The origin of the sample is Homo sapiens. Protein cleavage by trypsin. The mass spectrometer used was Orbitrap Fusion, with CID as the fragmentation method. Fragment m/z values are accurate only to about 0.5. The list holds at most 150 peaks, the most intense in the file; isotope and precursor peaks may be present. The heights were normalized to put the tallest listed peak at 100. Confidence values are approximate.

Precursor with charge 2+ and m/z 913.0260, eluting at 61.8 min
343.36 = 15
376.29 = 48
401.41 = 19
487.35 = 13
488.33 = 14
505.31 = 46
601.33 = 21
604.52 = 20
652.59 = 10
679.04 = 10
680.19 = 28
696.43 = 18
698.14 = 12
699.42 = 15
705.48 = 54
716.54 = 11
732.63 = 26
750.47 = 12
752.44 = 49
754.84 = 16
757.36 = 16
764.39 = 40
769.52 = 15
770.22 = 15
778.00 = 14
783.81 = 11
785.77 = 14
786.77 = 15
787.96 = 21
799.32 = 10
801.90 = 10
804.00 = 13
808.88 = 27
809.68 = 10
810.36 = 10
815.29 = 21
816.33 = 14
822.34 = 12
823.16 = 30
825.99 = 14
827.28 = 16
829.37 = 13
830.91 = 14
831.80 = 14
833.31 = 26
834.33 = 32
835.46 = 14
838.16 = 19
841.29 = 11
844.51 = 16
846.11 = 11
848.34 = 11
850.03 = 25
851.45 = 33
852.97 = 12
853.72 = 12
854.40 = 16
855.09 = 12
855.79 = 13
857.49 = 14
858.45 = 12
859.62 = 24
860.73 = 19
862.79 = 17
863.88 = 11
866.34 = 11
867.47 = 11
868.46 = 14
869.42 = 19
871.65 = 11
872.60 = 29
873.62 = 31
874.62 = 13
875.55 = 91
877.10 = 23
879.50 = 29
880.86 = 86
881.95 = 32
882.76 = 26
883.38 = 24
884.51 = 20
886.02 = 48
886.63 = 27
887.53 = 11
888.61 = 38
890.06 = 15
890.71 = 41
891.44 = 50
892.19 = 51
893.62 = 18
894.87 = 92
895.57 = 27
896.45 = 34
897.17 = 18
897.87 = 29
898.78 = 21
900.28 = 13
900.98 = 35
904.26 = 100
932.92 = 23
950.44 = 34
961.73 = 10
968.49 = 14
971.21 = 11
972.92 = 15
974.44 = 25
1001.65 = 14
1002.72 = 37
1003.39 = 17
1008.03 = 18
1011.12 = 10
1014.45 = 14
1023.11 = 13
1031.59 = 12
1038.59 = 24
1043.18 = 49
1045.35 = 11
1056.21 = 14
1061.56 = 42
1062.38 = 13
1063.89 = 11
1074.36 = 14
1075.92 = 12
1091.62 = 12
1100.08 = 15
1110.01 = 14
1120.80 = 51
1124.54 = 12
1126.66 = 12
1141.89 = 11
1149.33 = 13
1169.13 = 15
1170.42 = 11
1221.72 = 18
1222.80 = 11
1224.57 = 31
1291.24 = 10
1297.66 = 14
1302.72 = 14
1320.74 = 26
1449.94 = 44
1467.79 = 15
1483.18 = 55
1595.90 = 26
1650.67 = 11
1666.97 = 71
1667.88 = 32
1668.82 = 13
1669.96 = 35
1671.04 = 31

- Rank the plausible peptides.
  [+229.1629]-IGSNYSVK[+42.0106]TVEK[+229.1629], 0.99

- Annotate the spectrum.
  343.36: b1, 376.29: y1, 487.35: b3, 505.31: y2, 601.33: b4, 604.52: y3, 705.48: y4, 764.39: b5, 851.45: b6, 875.55: y5, 904.26: precursor-H2O(2+), 950.44: b7, 974.44: y6, 1061.56: y7, 1062.38: y7 M+1, 1120.80: b8, 1221.72: b9, 1222.80: b9 M+1, 1224.57: y8, 1302.72: b10-H2O, 1320.74: b10, 1449.94: b11

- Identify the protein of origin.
  Sulfide:quinone oxidoreductase, mitochondrial (SQOR, Q9Y6N5), residues 166 to 177.

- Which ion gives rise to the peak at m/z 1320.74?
  Identity of m/z 1320.74: b10 - the first 10 residues (IGSNYSVKTV), charge 1+.